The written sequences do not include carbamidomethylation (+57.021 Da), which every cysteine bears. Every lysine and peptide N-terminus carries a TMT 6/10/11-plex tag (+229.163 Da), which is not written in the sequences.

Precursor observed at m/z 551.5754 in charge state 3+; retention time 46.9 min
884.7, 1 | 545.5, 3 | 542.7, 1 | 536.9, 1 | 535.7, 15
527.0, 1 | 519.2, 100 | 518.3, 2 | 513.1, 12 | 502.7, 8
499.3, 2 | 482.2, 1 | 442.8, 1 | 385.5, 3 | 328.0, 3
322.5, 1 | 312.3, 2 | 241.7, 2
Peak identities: y4²⁺ = 241.7, y6²⁺ = 328.0, precursor-H3PO4³⁺ = 519.2
Sequence: S(ph)DGSLDDGDGIHR [likely] or SDGS(ph)LDDGDGIHR [unlikely]
Taxon: Mus musculus
Precursor neutral mass: 1651.704 Da

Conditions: The biological material was derived from Mus musculus. The sample: material: striatum; treatment: L-DOPA; extract: phosphopeptide enrichment (Fe-NTA). Cleaved with trypsin. The peptide ions were fragmented by CID; the mass spectrometer was Orbitrap Fusion. Fragment tolerance: 0.5 m/z.